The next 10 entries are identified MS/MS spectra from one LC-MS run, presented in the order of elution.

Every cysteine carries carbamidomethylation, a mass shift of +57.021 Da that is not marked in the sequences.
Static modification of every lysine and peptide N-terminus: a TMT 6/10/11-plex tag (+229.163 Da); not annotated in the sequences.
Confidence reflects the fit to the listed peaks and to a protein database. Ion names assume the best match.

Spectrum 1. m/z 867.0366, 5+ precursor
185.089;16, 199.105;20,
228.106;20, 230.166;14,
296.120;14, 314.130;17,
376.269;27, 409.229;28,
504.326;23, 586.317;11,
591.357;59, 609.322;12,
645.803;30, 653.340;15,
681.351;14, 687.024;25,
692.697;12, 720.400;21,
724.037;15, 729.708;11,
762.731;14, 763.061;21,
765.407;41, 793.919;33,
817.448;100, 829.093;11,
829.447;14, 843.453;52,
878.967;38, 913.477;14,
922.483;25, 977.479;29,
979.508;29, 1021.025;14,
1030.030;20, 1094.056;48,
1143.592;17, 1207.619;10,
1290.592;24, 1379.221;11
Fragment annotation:
- y5+, 817.45
- y3+, 591.36
- b12++, 843.45
- b17++, 1094.06
- b10++, 765.41
- b13++, 878.97
- b11++, 793.92
- y9++, 645.80
- y6+, 977.48
- b15++, 979.51
- y5++, 409.23
- y1+, 376.27
- b16+++, 687.02
- b14++, 922.48
- y9+, 1290.59
- y2+, 504.33
- y4+, 720.40
- b18+++ isotope, 763.06
- int. PT, 199.11
- b16++, 1030.03
- b18++, 1143.59
- int. PSE, 314.13
- int. SP, 185.09
- b15+++, 653.34
- int. PSE-H2O, 296.12
- b14-H2O++, 913.48
- b16-H2O++, 1021.03
- b18+++, 762.73
- intact tag, 230.17
- b17+++, 729.71
- b20+++, 829.09
- b13+++, 586.32
- b19++, 1207.62
Match: RKVEEGAEGDGVASNTQVQASALSPTPSECPESQK
Confidence in the match: 99%
Molecular formula: C172[13C]12H303N48[15N]3O66S
Monoisotopic mass: 4330.1956 Da
Intensity explained: 90%

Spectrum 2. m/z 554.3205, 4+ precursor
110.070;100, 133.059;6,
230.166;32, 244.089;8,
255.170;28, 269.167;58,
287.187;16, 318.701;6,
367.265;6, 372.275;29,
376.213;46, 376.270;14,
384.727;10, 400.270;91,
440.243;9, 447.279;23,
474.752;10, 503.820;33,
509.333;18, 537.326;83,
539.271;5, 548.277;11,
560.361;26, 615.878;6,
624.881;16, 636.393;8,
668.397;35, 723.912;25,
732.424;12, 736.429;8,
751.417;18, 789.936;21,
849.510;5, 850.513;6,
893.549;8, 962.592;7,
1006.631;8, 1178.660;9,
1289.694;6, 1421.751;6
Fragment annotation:
- immonium H, 110.07
- b2+, 400.27
- b3+, 537.33
- b3++, 269.17
- b5++, 376.21
- y7++, 668.40
- y4++, 503.82
- intact tag, 230.17
- a2+, 372.28
- y5++, 560.36
- y8-NH3++, 723.91
- y3++, 447.28
- y9++, 789.94
- b5+, 751.42
- a3+, 509.33
- b1+, 287.19
- y6++, 624.88
- y1+, 376.27
- y8++, 732.42
- b8++, 548.28
- b7-H2O++, 474.75
- b6++, 440.24
- b4+, 636.39
- y3+, 893.55
- int. DQ, 244.09
- y4+, 1006.63
- y6-H2O++, 615.88
- y2++, 367.27
- b4++, 318.70
- b8-H2O++, 539.27
Match: GIHVDQSELLCKK
Confidence in the match: 99%
Molecular formula: C89[13C]12H171N22[15N]3O27S
Monoisotopic mass: 2213.2811 Da
Intensity explained: 90%

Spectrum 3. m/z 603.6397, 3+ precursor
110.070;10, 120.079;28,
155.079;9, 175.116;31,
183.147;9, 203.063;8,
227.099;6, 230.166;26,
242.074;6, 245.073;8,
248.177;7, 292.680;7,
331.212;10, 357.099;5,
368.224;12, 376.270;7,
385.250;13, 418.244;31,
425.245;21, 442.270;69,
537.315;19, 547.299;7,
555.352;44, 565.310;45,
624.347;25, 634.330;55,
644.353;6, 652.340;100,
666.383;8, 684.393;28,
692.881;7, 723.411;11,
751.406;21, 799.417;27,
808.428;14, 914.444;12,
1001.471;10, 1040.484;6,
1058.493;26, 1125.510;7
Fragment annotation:
- b4+, 652.34
- y4+, 442.27
- b4-H2O+, 634.33
- b3+, 565.31
- y5+, 555.35
- b2+, 418.24
- y1+, 175.12
- y6+, 684.39
- immonium F, 120.08
- y7+, 799.42
- intact tag, 230.17
- y10+, 1058.49
- a4+, 624.35
- y4-NH3+, 425.25
- b5+, 751.41
- a3+, 537.32
- b6+, 808.43
- y3+, 385.25
- y3-NH3+, 368.22
- y8+, 914.44
- a5+, 723.41
- b1+, 331.21
- y9+, 1001.47
- int. GP, 155.08
- y6-H2O+, 666.38
- int. SD, 203.06
- int. DE, 245.07
- b9+, 1125.51
- b3-H2O+, 547.30
- y10-H2O+, 1040.48
Match: TSFSVGSDDELGPIR
Confidence in the match: 99%
Molecular formula: C75[13C]4H126N19[15N]O28
Monoisotopic mass: 1807.9155 Da
Intensity explained: 91%

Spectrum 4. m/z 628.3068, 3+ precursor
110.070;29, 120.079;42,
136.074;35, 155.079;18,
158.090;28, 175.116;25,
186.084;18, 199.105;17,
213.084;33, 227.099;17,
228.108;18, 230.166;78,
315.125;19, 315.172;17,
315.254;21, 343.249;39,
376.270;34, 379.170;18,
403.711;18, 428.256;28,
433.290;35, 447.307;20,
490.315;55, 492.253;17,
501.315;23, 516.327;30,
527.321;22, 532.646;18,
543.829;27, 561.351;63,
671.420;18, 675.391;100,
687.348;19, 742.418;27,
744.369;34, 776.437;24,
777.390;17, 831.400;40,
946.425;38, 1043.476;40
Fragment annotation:
- b4+, 675.39
- intact tag, 230.17
- b3+, 561.35
- b2+, 490.32
- immonium F, 120.08
- y8-CH4SO+, 831.40
- y10-CH4SO+, 1043.48
- b1+, 343.25
- y9-CH4SO+, 946.43
- y7-CH4SO+, 744.37
- y1-NH3+, 158.09
- y4-CH4SO+, 428.26
- y1+, 175.12
- b5+, 776.44
- y5-CH4SO+, 527.32
- a1+, 315.25
- y6-CH4SO+, 687.35
- y3+, 379.17
- y4+, 492.25
- y3-CH4SO+, 315.17
Match: IFANTPDSGCVLGM[+15.9949]R
Confidence in the match: 99%
Molecular formula: C77[13C]4H132N21[15N]O25S2
Monoisotopic mass: 1881.9280 Da
Intensity explained: 61%

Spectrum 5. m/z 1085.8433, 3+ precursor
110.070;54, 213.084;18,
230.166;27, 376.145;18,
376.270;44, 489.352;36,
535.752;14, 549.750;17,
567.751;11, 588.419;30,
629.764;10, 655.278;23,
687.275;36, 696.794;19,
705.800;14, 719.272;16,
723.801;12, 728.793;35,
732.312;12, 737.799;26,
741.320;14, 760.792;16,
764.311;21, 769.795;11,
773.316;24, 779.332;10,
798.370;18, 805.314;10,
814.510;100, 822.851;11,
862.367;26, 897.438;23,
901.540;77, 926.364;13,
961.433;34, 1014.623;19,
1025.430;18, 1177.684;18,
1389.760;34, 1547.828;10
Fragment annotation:
- y5+, 814.51
- y6+, 901.54
- immonium H, 110.07
- y1+, 376.27
- y2+, 489.35
- y10+, 1389.76
- b7-CH4SO+, 961.43
- y3+, 588.42
- intact tag, 230.17
- b6-CH4SO+, 862.37
- y7+, 1014.62
- int. PDY, 376.15
- b7+, 1025.43
- int. PD, 213.08
- y8+, 1177.68
- b10++, 719.27
- b11-H2O++, 760.79
- b6+, 926.36
- b11++, 769.80
- b5+, 779.33
- b12++, 805.31
- y12+, 1547.83
Match: M[+15.9949]DETGM[+15.9949]VHCDTAVGTPDYISPEVLK
Confidence in the match: 99%
Molecular formula: C133[13C]8H225N31[15N]2O48S3
Monoisotopic mass: 3254.5551 Da
Intensity explained: 65%

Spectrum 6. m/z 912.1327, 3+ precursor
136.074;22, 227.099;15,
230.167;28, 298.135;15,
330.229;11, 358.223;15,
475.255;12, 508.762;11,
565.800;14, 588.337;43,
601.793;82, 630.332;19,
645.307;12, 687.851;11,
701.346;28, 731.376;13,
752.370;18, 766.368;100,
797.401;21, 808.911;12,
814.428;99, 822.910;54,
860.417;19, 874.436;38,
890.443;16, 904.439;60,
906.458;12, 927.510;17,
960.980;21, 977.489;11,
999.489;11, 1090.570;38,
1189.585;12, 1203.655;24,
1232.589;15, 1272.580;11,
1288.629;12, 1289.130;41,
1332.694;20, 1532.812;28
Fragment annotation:
- b12++, 766.37
- y7+, 814.43
- b9++, 601.79
- b14++, 904.44
- b13++, 822.91
- y5+, 588.34
- y9+, 1090.57
- intact tag, 230.17
- y13+, 1532.81
- y10+, 1203.66
- immonium Y, 136.07
- b15++, 960.98
- y7-NH3+, 797.40
- y11+, 1332.69
- b6+, 860.42
- b4+, 630.33
- y8+, 927.51
- int. PE, 227.10
- int. PEA, 298.14
- b1+, 358.22
- b5+, 731.38
- b10++, 645.31
- p-NH3+++, 906.46
- b10-NH3+, 1272.58
- b7++, 508.76
- b7-NH3+, 999.49
- a1+, 330.23
Match: QNSATERADSIEIYIPEAQTRL
Confidence in the match: 99%
Molecular formula: C114[13C]4H193N32[15N]O41
Monoisotopic mass: 2733.4136 Da
Intensity explained: 77%

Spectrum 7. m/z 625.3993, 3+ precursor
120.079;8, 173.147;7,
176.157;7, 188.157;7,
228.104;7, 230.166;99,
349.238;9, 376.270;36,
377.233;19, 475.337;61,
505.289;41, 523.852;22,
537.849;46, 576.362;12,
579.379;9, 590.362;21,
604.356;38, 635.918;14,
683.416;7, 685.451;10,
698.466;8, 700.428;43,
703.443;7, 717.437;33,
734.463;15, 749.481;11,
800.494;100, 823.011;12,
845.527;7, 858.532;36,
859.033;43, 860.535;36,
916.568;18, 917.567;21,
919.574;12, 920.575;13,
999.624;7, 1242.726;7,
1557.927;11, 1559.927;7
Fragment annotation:
- y5+, 800.49
- intact tag, 230.17
- y2+, 475.34
- b5++, 537.85
- b8++, 700.43
- b2+, 505.29
- b3+, 604.36
- y1+, 376.27
- b4+, 717.44
- y3+, 590.36
- b1+, 377.23
- y7++, 635.92
- a3+, 576.36
- y9++, 749.48
- y8++, 685.45
- y6++, 579.38
- a1+, 349.24
- immonium F, 120.08
- int. QVLK, 698.47
- int. KPLD, 683.42
- y4+, 703.44
Match: FQVLKPLDVK
Confidence in the match: 99%
Molecular formula: C81[13C]12H155N16[15N]3O20
Monoisotopic mass: 1873.2009 Da
Intensity explained: 68%

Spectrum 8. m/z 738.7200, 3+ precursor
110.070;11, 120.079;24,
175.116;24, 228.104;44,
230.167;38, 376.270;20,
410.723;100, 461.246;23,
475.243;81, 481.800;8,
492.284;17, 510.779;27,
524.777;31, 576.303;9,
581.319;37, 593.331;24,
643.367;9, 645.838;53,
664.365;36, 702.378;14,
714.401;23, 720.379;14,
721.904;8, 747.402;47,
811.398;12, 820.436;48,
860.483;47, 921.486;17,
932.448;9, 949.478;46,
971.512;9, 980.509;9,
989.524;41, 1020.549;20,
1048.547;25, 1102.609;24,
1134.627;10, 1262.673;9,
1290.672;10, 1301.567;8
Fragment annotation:
- b5++, 410.72
- b6++, 475.24
- b9++, 645.84
- b5+, 820.44
- y7-CH4SO+, 747.40
- y8-CH4SO+, 860.48
- b6+, 949.48
- y9-CH4SO+, 989.52
- intact tag, 230.17
- b8++, 581.32
- y6+, 664.37
- b7++, 524.78
- b7+, 1048.55
- y10-CH4SO+, 1102.61
- y1+, 175.12
- immonium F, 120.08
- y5+, 593.33
- a7+, 1020.55
- a6+, 921.49
- y4+, 492.28
- b10++, 702.38
- y7+, 811.40
- b9+, 1290.67
- b6-NH3+, 932.45
- y5-NH3+, 576.30
- a9+, 1262.67
Match: RATFDEVLELM[+15.9949]ATGFLR
Confidence in the match: 99%
Molecular formula: C96[13C]4H161N24[15N]O29S
Monoisotopic mass: 2213.1717 Da
Intensity explained: 79%

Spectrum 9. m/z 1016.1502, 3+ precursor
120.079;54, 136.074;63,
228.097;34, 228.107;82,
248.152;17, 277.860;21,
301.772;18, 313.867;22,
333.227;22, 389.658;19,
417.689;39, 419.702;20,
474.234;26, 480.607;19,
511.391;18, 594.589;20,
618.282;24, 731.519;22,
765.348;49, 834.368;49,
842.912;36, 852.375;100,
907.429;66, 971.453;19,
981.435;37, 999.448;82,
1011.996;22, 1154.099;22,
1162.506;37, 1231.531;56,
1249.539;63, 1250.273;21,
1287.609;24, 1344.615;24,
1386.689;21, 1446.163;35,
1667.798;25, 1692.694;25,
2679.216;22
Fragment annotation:
- b6+, 852.38
- b7+, 999.45
- y7-NH3+, 907.43
- b9+, 1249.54
- immonium Y, 136.07
- b9-H2O+, 1231.53
- immonium F, 120.08
- b6-H2O+, 834.37
- b5+, 765.35
- b7-H2O+, 981.44
- b8+, 1162.51
- y15++, 842.91
- b2+, 474.23
- y15-NH3+, 1667.80
- b4+, 618.28
- y24++, 1344.62
- y11+, 1386.69
- a7+, 971.45
Match: EDGSFSFYSLPSGGYTVVPFYRGER
Confidence in the match: 90%
Molecular formula: C138[13C]4H201N32[15N]O42
Monoisotopic mass: 3045.4711 Da
Intensity explained: 60%

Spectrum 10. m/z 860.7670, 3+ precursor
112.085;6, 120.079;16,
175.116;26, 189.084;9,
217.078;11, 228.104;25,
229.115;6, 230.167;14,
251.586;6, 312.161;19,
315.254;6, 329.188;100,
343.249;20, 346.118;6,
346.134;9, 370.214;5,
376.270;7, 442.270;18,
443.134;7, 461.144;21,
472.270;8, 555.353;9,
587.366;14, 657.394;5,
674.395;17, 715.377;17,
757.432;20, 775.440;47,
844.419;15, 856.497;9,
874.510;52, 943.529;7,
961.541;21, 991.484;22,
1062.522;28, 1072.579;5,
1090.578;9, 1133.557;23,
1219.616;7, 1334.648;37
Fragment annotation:
- y3+, 329.19
- b6+, 874.51
- b5+, 775.44
- b10+, 1334.65
- y9+, 1062.52
- y1+, 175.12
- y10+, 1133.56
- y8+, 991.48
- b7+, 961.54
- int. SEED, 461.14
- b1+, 343.25
- b5-H2O+, 757.43
- y3-NH3+, 312.16
- y4+, 442.27
- y6+, 715.38
- b4+, 674.40
- immonium F, 120.08
- y7+, 844.42
- b3+, 587.37
- intact tag, 230.17
- int. SE, 217.08
- int. ST, 189.08
- y5+, 555.35
- b6-H2O+, 856.50
- b8+, 1090.58
- b9+, 1219.62
- b7-H2O+, 943.53
- a1+, 315.25
- int. SEE, 346.12
- int. DL, 229.12
- immonium R-NH3, 112.09
- b8-H2O+, 1072.58
Match: LPFSTVSEEDLAAFECIIPGR
Confidence in the match: 99%
Molecular formula: C113[13C]4H183N26[15N]O36S
Monoisotopic mass: 2579.3144 Da
Intensity explained: 90%

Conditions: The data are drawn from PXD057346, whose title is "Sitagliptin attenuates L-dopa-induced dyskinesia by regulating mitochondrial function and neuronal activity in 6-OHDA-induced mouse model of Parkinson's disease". The sample was taken from Mus musculus. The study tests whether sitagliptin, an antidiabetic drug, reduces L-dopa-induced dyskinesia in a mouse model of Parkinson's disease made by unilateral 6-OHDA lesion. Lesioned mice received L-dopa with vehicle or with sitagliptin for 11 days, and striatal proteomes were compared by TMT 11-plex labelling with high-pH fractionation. The digestion used trypsin. For these measurements the instrument was Orbitrap Exploris 240 and fragmentation was done by HCD.